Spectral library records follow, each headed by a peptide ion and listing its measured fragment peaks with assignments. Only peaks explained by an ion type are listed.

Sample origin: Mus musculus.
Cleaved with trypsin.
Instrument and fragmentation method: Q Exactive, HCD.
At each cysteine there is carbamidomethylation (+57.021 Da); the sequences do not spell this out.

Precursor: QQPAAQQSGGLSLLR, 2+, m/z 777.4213
mass_to_charge 101.071; intensity 114; label a1
mass_to_charge 141.102; intensity 118; label internal PA-CO
mass_to_charge 169.097; intensity 253; label internal PA
mass_to_charge 175.119; intensity 132; label y1
mass_to_charge 239.114; intensity 477; label b2-H2O
mass_to_charge 240.098; intensity 289; label b2-NH3
mass_to_charge 240.134; intensity 208; label internal PAA
mass_to_charge 257.123; intensity 349; label b2
mass_to_charge 288.202; intensity 69; label y2
mass_to_charge 337.149; intensity 156; label b3-NH3
mass_to_charge 368.192; intensity 83; label internal QPAA
mass_to_charge 408.187; intensity 97; label b4-NH3
mass_to_charge 479.223; intensity 135; label b5-NH3
mass_to_charge 488.323; intensity 70; label y4
mass_to_charge 496.249; intensity 68; label b5
mass_to_charge 640.849; intensity 105; label y13-NH3^2
mass_to_charge 649.365; intensity 697; label y13^2
mass_to_charge 715.440; intensity 215; label y7
mass_to_charge 768.411; intensity 303; label precursor-H2O^2
mass_to_charge 802.475; intensity 335; label y8
mass_to_charge 930.533; intensity 397; label y9
mass_to_charge 1058.594; intensity 319; label y10
mass_to_charge 1129.625; intensity 229; label y11
mass_to_charge 1200.656; intensity 88; label y12
mass_to_charge 1297.722; intensity 1000; label y13
Confidence: 0.99